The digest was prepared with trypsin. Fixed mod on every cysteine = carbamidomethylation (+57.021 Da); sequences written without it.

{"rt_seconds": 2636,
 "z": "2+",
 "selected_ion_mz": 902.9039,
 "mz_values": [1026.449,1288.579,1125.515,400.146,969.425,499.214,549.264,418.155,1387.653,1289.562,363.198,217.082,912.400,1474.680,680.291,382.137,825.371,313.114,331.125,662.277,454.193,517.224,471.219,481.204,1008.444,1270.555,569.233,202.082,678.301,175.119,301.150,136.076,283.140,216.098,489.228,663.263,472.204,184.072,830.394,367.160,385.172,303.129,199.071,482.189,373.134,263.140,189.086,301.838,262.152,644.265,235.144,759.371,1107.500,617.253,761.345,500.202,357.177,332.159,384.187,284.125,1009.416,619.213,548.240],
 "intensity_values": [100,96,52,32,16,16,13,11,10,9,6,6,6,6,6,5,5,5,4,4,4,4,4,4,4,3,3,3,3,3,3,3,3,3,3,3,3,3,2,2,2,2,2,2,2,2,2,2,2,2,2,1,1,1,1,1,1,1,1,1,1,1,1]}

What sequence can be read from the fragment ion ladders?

Taking the precursor at m/z 902.9039 with its charge of 2+, we get a neutral mass of 1803.793 Da.

Take water plus a proton (19.018) as the start and read the y series from the C-terminus:
y1 175.119: +156.101 = R
y2 262.152: +87.033 = S
y3 363.198: +101.046 = T
y? 549.264: +186.066 = possibly W, or A + D, or E + G (order not shown)
y? 678.301: +129.037 = E
y? 825.371: +147.070 = F
y? 912.400: +87.029 = S
y? 969.425: +57.025 = G
y? 1026.449: +57.024 = G
y? 1125.515: +99.066 = V
y? 1288.579: +163.064 = Y
y? 1387.653: +99.074 = V
y? 1474.680: +87.027 = S
End of the y ladder to MH+: 330.12 = unidentified residues

b series, reading in from the N-terminus, initial value a proton (1.007):
b2 217.082: +216.075 = possibly D + T, or E + S (order not shown)
b3 331.125: +114.043 = N
b4 418.155: +87.030 = S
b5 517.224: +99.069 = V
b6 680.291: +163.067 = Y

From these steps alone: [216.075]NSVYVGGSFE[186.066]TSR.

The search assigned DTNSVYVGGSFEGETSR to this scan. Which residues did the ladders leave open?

216.075: DT, 216.075 by calculation
186.066: GE, 186.064 by calculation
Calculated mass 1803.791 Da; observed 1803.793 Da.

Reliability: 99%
Fragment annotation:
136.076,Y immonium
175.119,y1
184.072,internal NS-H2O
189.086,a2
199.071,b2-H2O
202.082,internal NS
216.098,internal TN
217.082,b2
235.144,internal VY-CO
262.152,y2
263.140,internal VY
283.140,internal NSV-H2O
301.150,internal NSV
303.129,a3
313.114,b3-H2O
331.125,b3
363.198,y3
400.146,b4-H2O
418.155,b4
489.228,a5
499.214,b5-H2O
500.202,b5-NH3
517.224,b5
549.264,y5
662.277,b6-H2O
663.263,b6-NH3
678.301,y6
680.291,b6
761.345,b7-H2O
825.371,y7
912.400,y8
969.425,y9
1008.444,y10-H2O
1009.416,y10-NH3
1026.449,y10
1107.500,y11-H2O
1125.515,y11
1270.555,y12-H2O
1288.579,y12
1387.653,y13
1474.680,y14